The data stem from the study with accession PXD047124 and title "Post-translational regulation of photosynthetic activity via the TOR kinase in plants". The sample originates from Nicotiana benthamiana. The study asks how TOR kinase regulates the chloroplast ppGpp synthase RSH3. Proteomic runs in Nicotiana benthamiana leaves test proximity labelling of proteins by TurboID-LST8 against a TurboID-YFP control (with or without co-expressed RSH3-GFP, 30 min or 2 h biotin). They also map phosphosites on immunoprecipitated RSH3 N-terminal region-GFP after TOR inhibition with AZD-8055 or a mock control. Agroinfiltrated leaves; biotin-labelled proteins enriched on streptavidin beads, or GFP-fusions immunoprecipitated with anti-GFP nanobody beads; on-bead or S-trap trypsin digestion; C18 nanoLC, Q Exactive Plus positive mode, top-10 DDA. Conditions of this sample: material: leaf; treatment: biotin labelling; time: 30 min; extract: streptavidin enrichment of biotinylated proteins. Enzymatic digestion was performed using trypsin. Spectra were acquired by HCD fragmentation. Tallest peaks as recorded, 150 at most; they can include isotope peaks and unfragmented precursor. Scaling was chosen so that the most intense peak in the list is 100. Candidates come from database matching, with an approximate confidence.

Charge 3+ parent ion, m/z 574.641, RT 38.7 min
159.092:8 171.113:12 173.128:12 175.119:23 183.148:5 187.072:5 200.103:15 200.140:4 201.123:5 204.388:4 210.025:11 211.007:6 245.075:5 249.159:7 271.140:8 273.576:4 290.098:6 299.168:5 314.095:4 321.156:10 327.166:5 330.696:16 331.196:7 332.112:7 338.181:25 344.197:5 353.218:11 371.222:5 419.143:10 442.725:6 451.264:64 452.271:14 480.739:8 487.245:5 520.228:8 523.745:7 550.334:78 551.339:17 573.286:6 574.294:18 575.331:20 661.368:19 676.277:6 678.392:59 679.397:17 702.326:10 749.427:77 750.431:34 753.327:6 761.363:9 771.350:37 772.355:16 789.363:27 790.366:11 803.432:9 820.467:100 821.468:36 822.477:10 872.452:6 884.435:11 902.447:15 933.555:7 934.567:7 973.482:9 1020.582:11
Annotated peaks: 175.119 = y1 +R, 338.181 = y2 +Y, 451.264 = y3 +L, 550.334 = y4 +V, 678.392 = y5 +Q, 749.427 = y6 +A, 820.467 = y7 +A, 933.555 = y8 +I, 1020.582 = y9 +S, 171.113 = b2 +LG, 371.222 = b4 +LS, 702.326 = b7 +SDE, 789.363 = b8 +S, 902.447 = b9 +I, 973.482 = b10 +A, 321.156 = y2-NH3, 661.368 = y5-NH3, 803.432 = y7-NH3, 353.218 = b4-H2O, 771.350 = b8-H2O, 884.435 = b9-H2O, 761.363 = a8, 173.128 = int. LS-CO, 200.103 = int. AQ, 201.123 = int. LS, 245.075 = int. DE, 271.140 = int. AAQ, 290.098 = int. SSD, 419.143 = int. SSDE, 452.271 = y3 iso1, 551.339 = y4 iso1, 679.397 = y5 iso1, 750.431 = y6 iso1, 772.355 = b8-H2O iso1, 790.366 = b8 iso1, 821.468 = y7 iso1, 822.477 = y7 iso2, 934.567 = y8 iso1
Suggested sequence: LGLSSDESIAAQVLYR, probability 0.99
Mods: none | Explained intensity: 81% | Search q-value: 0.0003 | Protein match: Translocase of chloroplast 159, chloroplastic-like (LOC107803552, A0A1S4B1W5) | Residues: 818-833 | Neutral mass: 1720.901 Da